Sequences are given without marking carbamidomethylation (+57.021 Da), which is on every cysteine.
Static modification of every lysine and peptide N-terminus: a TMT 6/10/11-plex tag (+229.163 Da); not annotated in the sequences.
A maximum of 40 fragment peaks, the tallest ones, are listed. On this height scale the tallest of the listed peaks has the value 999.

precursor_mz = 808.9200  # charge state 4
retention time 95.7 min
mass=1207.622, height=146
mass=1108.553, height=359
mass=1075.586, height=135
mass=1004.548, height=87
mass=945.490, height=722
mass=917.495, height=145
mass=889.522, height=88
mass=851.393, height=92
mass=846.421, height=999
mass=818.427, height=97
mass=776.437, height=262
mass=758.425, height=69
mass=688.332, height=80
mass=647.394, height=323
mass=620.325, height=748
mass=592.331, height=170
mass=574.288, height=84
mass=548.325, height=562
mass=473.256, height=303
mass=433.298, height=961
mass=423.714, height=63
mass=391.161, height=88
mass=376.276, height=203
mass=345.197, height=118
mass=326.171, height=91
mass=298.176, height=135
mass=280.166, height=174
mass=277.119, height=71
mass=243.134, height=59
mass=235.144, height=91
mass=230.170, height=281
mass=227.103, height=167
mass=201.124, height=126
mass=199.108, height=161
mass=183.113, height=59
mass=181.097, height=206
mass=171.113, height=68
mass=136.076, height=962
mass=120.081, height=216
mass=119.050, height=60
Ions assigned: 376.276 = y1 +K, 433.298 = y2 +G, 548.325 = y3 +D, 647.394 = y4 +V, 776.437 = y5 +E, 889.522 = y6 +I, 1004.548 = y7 +D, 1075.586 = y8 +A, 345.197 = b1 +D, 473.256 = b2 +Q, 620.325 = b3 +F, 846.421 = b5 +PE, 945.490 = b6 +V, 1108.553 = b7 +Y, 1207.622 = b8 +V, 758.425 = y5-H2O, 592.331 = a3, 818.427 = a5, 917.495 = a6, 171.113 = int(VA), 181.097 = int(PT-H2O), 183.113 = int(TV-H2O), 199.108 = int(PT), 201.124 = int(TV), 227.103 = int(PE), 243.134 = int(IE), 277.119 = int(FE), 280.166 = int(VPT-H2O), 298.176 = int(VPT), 326.171 = int(PEV), 391.161 = int(FEN), 574.288 = int(PTVFE), 688.332 = int(PTVFEN), 120.081 = immonium F, 136.076 = immonium Y, 230.170 = intact tag
Proposed sequence: DQFPEVYVPTVFENYVADIEVDGK isolated at M+1 (very likely)
Explained intensity: 97%
Precursor neutral mass: 3231.651 Da (M+1 peak)
Residues whose order the peaks leave open: P4-E5, P9-V16

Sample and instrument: The specimen is from Mus musculus. Experimental condition: material: skeletal muscle. Protein digestion was performed with trypsin. The instrument was Q Exactive HF.